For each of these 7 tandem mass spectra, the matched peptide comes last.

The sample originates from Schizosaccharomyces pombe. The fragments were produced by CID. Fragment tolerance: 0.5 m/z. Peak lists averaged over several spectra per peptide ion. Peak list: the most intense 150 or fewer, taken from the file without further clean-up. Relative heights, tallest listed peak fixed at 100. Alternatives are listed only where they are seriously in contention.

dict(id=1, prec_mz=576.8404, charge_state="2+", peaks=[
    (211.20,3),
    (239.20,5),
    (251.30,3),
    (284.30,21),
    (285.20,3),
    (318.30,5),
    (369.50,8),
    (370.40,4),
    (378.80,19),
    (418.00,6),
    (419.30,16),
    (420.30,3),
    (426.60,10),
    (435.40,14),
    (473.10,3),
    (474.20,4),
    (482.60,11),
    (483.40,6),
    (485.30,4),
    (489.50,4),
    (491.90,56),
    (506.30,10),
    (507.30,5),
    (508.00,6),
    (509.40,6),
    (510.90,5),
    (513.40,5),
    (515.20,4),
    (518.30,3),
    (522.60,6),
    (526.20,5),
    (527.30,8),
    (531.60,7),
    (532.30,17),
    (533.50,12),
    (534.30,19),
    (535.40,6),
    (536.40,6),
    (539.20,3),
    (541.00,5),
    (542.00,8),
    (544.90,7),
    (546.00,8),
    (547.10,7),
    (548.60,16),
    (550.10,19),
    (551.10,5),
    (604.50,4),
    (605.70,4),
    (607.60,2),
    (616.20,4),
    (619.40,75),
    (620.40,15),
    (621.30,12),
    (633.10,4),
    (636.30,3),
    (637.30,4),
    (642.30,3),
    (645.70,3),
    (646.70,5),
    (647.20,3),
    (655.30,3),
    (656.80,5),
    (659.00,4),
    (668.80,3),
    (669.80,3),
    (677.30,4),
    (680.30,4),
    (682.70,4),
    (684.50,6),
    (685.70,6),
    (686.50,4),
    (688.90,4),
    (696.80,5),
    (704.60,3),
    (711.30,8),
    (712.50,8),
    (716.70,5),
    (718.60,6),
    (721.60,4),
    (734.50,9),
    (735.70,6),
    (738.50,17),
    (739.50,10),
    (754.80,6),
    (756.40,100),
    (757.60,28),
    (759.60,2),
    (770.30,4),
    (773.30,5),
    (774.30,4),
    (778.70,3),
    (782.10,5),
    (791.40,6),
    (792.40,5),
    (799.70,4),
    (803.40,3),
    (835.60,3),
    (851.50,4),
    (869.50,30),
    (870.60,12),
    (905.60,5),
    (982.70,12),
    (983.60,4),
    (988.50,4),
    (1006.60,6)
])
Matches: {"GILLHSLGNTK": "confident, 99%"}
Theoretical neutral mass: 1151.6663 Da
Annotation: 284.30 is b3; 378.80 is y7^2; 419.30 is y4; 420.30 is y4 iso1; 435.40 is y8^2; 491.90 is y9^2; 532.30 is y5; 534.30 is b5; 535.40 is b5 iso1; 548.60 is y10^2; 619.40 is y6; 620.40 is y6 iso1; 734.50 is b7; 738.50 is y7-H2O; 739.50 is y7-H2O iso1; 756.40 is y7; 757.60 is y7 iso1; 851.50 is y8-H2O; 869.50 is y8; 870.60 is y8 iso1; 905.60 is b9; 982.70 is y9; 983.60 is y9 iso1; 1006.60 is b10

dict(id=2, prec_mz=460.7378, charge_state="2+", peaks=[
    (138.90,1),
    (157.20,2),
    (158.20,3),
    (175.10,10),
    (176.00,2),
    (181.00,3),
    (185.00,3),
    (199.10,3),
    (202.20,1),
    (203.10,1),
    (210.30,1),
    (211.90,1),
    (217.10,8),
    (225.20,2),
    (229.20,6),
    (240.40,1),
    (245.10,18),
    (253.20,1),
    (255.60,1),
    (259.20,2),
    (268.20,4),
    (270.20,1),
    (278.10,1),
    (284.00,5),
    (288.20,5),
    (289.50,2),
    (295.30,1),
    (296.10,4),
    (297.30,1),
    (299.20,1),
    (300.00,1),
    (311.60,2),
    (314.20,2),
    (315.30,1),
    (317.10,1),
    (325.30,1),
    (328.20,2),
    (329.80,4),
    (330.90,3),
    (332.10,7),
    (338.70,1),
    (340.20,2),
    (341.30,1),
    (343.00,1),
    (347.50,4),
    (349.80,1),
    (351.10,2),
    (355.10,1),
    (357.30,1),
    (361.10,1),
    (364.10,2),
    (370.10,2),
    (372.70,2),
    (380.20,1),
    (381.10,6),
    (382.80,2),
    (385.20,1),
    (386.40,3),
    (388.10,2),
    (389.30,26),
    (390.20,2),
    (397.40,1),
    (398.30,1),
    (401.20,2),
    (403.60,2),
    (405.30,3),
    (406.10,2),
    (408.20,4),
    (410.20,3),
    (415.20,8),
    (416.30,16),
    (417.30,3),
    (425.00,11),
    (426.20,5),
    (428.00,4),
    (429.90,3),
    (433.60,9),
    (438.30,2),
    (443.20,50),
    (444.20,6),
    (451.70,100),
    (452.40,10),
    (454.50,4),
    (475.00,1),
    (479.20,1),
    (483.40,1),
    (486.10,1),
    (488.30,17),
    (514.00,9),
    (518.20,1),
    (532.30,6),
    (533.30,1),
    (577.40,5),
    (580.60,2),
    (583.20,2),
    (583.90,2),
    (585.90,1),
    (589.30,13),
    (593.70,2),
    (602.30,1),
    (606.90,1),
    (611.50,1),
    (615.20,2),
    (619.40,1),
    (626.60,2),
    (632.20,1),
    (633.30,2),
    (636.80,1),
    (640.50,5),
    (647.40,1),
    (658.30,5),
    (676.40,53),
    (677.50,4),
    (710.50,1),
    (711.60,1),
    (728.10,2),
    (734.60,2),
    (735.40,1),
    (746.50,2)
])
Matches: {"DESTVTLR": "confident, 99%"}
Theoretical neutral mass: 919.4611 Da
Annotation: 175.10 is y1; 217.10 is a2; 245.10 is b2; 288.20 is y2; 332.10 is b3; 389.30 is y3; 390.20 is y3 iso1; 415.20 is b4-H2O; 451.70 is precursor-H2O^2; 488.30 is y4; 532.30 is b5; 533.30 is b5 iso1; 589.30 is y5; 615.20 is b6-H2O; 633.30 is b6; 658.30 is y6-H2O; 676.40 is y6; 677.50 is y6 iso1

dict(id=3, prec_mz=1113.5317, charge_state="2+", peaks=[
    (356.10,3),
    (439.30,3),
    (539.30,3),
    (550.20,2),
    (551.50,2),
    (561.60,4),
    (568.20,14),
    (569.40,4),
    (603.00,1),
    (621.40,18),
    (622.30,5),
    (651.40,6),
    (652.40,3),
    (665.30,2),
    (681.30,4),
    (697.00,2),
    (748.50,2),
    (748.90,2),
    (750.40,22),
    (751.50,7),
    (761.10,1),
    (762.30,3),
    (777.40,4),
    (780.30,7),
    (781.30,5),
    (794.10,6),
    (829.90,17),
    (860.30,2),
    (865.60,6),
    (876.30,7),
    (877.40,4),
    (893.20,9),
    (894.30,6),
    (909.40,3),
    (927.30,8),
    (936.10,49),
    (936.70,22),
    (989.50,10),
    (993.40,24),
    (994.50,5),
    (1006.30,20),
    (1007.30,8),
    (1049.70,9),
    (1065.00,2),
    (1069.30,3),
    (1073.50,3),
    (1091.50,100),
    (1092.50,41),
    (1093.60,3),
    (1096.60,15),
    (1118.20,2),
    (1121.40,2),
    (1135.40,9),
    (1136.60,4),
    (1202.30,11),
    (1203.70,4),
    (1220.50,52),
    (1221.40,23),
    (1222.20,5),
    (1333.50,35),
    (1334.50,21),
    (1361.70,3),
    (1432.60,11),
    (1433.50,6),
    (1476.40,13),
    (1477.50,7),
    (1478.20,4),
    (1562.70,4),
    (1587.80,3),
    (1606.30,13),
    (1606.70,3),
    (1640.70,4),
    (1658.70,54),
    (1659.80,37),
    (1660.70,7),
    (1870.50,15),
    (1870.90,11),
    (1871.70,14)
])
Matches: {"GALNPDPEVIEPEDEPTTFR": "confident, 99%"}
Theoretical neutral mass: 2225.0488 Da
Annotation: 356.10 is b4; 550.20 is b6-H2O; 568.20 is b6; 621.40 is y5; 622.30 is y5 iso1; 665.30 is b7; 750.40 is y6; 751.50 is y6 iso1; 777.40 is b8-NH3; 794.10 is b8; 829.90 is y14^2; 876.30 is b9-NH3; 877.40 is b9-NH3 iso1; 893.20 is b9; 936.10 is y16^2; 989.50 is b10-NH3; 993.40 is y17^2; 1006.30 is b10; 1007.30 is b10 iso1; 1049.70 is y18^2; 1073.50 is y9-H2O; 1091.50 is y9; 1092.50 is y9 iso1; 1135.40 is b11; 1136.60 is b11 iso1; 1220.50 is y10; 1221.40 is y10 iso1; 1333.50 is y11; 1334.50 is y11 iso1; 1361.70 is b13; 1432.60 is y12; 1433.50 is y12 iso1; 1476.40 is b14; 1477.50 is b14 iso1; 1587.80 is b15-H2O; 1640.70 is y14-H2O; 1658.70 is y14; 1659.80 is y14 iso1; 1870.50 is y16

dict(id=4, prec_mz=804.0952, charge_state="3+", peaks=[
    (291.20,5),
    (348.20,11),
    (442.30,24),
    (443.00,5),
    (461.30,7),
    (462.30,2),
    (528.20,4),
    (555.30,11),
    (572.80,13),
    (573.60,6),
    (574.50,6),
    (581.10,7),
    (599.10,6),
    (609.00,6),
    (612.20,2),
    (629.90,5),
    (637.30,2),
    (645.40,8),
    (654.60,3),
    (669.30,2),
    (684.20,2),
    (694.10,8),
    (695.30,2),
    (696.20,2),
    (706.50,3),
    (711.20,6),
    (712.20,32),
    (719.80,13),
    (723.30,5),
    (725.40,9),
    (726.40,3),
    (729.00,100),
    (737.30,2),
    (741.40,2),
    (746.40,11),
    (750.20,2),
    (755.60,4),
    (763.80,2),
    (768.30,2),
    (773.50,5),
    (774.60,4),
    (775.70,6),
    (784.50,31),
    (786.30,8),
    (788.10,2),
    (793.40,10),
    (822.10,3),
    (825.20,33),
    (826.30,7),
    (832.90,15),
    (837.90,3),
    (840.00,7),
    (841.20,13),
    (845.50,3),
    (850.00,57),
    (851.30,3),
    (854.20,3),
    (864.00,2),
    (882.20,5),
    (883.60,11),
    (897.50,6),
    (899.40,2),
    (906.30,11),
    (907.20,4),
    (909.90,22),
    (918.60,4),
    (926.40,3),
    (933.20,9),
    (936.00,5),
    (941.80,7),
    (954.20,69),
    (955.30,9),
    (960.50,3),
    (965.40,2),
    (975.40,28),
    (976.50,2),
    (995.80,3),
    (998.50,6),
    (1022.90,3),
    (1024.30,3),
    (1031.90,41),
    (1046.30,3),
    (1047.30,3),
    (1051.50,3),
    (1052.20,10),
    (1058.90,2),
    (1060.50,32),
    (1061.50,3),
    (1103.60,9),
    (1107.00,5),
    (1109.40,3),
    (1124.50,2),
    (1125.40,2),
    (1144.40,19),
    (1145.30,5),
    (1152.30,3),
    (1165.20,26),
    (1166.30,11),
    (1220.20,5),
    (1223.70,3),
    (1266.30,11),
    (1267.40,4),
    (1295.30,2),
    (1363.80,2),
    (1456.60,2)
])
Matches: {"EGIEVAILEPTNPSDVTALIGSGK": "confident, 99%"}
Theoretical neutral mass: 2409.2639 Da
Annotation: 348.20 is y4; 528.20 is b5; 572.80 is y12^2; 581.10 is b6-H2O; 599.10 is b6; 712.20 is b7; 719.80 is y15-H2O^2; 729.00 is y15^2; 746.40 is y8; 784.50 is y16-H2O^2; 793.40 is y16^2; 825.20 is b8; 826.30 is b8 iso1; 832.90 is b16^2; 841.20 is y17-NH3^2 or y17-H2O^2; 850.00 is y17^2; 883.60 is b17^2; 906.30 is y18^2; 909.90 is b18-H2O^2; 941.80 is y19^2; 954.20 is b9; 955.30 is b9 iso1; 975.40 is b19^2; 1031.90 is b20^2; 1060.50 is b21^2; 1103.60 is y22-H2O^2 or b22^2; 1144.40 is y12; 1145.30 is y12 iso1; 1152.30 is b11; 1266.30 is b12; 1267.40 is b12 iso1; 1456.60 is y15

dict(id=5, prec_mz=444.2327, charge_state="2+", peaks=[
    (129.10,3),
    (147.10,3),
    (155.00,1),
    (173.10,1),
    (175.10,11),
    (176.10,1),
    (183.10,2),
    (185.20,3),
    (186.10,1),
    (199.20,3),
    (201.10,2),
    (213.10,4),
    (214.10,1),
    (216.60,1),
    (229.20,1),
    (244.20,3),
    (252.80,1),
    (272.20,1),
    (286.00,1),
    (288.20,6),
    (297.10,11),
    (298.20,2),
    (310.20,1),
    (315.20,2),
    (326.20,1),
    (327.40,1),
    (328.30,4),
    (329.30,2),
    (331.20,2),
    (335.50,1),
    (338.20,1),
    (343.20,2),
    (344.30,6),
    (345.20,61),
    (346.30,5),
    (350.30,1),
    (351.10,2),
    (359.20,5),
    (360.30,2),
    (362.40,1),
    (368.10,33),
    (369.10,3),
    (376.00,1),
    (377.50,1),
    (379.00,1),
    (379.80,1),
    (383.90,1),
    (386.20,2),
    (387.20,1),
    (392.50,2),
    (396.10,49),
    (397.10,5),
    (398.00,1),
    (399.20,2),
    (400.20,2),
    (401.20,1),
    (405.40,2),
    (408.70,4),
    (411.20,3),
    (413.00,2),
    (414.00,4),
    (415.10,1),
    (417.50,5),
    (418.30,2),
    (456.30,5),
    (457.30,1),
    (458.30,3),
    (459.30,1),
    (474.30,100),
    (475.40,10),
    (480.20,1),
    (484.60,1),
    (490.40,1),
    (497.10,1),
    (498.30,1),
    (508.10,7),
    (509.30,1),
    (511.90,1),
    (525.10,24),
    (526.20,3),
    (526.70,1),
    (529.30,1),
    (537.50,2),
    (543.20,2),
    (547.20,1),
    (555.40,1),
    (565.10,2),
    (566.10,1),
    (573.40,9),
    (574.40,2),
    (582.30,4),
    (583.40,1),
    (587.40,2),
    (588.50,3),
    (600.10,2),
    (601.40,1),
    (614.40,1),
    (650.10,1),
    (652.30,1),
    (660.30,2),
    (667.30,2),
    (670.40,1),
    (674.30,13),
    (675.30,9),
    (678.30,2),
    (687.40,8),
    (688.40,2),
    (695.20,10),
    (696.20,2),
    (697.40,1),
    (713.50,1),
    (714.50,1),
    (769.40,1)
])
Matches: {"EANVEGLR": "confident, 99%"}
Theoretical neutral mass: 886.4508 Da
Annotation: 175.10 is y1; 201.10 is b2; 288.20 is y2; 297.10 is b3-H2O; 345.20 is y3; 396.10 is b4-H2O; 456.30 is y4-H2O; 457.30 is y4-H2O iso1; 474.30 is y4; 475.40 is y4 iso1; 525.10 is b5-H2O; 543.20 is b5; 573.40 is y5; 574.40 is y5 iso1; 582.30 is b6-H2O; 583.40 is b6-H2O iso1; 687.40 is y6; 688.40 is y6 iso1; 695.20 is b7-H2O; 696.20 is b7-H2O iso1

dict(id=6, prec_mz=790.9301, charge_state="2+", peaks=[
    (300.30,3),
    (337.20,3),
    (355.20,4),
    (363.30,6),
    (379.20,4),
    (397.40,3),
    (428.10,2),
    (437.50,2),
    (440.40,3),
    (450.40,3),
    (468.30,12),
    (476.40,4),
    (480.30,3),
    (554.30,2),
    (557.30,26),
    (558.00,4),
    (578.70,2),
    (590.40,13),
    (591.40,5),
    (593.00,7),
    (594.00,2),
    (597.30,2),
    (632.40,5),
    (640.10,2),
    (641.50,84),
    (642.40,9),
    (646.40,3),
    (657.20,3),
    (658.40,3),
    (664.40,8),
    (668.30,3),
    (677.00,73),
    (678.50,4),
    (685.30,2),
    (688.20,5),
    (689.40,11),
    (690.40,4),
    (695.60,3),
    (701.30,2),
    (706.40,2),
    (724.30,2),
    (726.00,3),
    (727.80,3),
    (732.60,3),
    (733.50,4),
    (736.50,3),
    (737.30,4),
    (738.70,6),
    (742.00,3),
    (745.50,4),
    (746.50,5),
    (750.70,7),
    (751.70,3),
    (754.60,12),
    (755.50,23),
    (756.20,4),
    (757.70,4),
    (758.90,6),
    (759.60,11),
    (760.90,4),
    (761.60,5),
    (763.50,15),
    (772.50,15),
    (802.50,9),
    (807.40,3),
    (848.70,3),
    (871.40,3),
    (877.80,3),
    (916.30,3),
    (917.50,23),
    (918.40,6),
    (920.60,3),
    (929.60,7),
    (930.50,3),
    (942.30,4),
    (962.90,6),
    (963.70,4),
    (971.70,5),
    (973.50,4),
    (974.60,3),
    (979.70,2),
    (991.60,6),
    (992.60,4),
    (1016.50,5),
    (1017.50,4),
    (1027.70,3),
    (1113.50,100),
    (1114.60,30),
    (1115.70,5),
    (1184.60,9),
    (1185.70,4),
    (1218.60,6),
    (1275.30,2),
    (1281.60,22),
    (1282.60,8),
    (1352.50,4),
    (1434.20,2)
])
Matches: {"IDAPAPVDLVNLSEK": "confident, 99%"}
Theoretical neutral mass: 1579.8457 Da
Annotation: 300.30 is b3; 363.30 is y3; 379.20 is b4-H2O; 468.30 is b5; 476.40 is y4; 557.30 is y10^2; 590.40 is y5; 591.40 is y5 iso1; 641.50 is y12^2; 646.40 is b7-H2O; 664.40 is b7; 677.00 is y13^2; 689.40 is y6; 690.40 is y6 iso1; 802.50 is y7; 917.50 is y8; 918.40 is y8 iso1; 973.50 is b10-H2O; 991.60 is b10; 992.60 is b10 iso1; 1016.50 is y9; 1017.50 is y9 iso1; 1113.50 is y10; 1114.60 is y10 iso1; 1184.60 is y11; 1185.70 is y11 iso1; 1218.60 is b12; 1281.60 is y12; 1282.60 is y12 iso1

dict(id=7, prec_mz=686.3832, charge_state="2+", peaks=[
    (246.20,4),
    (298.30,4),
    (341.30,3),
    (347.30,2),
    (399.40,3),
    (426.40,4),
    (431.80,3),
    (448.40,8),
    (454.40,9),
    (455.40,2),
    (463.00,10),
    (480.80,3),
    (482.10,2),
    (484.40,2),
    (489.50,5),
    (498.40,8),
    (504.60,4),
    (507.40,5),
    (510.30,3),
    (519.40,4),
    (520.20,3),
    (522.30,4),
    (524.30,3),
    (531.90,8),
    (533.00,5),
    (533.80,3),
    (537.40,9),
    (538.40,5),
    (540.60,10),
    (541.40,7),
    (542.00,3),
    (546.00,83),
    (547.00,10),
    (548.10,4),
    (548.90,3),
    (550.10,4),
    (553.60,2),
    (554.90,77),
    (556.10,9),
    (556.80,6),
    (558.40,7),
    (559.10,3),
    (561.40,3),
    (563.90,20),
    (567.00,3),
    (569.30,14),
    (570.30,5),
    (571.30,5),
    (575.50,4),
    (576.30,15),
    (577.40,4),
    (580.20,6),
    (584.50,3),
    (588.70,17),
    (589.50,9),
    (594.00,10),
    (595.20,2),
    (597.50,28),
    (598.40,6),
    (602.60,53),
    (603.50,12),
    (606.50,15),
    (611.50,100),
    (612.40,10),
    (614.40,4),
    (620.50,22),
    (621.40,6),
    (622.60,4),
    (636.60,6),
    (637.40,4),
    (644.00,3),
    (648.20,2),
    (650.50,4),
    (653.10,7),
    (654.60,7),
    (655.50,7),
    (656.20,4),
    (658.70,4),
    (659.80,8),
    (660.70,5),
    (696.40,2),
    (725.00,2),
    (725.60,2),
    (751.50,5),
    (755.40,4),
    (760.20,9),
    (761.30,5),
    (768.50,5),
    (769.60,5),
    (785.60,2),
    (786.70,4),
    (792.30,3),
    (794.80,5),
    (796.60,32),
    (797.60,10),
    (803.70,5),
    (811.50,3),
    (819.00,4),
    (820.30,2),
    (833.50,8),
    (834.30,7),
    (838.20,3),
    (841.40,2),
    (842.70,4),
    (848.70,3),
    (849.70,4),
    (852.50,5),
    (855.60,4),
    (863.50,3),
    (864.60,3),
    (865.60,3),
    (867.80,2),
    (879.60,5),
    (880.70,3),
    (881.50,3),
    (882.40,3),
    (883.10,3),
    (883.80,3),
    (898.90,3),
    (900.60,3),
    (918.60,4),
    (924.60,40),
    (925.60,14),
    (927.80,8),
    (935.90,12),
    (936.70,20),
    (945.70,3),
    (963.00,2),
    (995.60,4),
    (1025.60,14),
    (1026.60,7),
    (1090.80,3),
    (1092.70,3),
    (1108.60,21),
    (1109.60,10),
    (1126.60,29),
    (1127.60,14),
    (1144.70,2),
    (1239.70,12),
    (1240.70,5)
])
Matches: {"ARLIDNIQTTIN": "confident, 99%"}
Theoretical neutral mass: 1370.7518 Da
Annotation: 246.20 is y2; 341.30 is b3; 347.30 is y3; 426.40 is a4; 448.40 is y4; 454.40 is b4; 455.40 is b4 iso1; 463.00 is b8^2; 554.90 is b10-H2O^2; 569.30 is b5; 570.30 is b5 iso1; 576.30 is y5; 577.40 is y5 iso1; 611.50 is b11-H2O^2; 620.50 is b11^2; 796.60 is b7; 797.60 is b7 iso1; 924.60 is b8; 925.60 is b8 iso1; 1025.60 is b9; 1026.60 is b9 iso1; 1108.60 is b10-H2O; 1126.60 is b10; 1144.70 is y10; 1239.70 is b11; 1240.70 is b11 iso1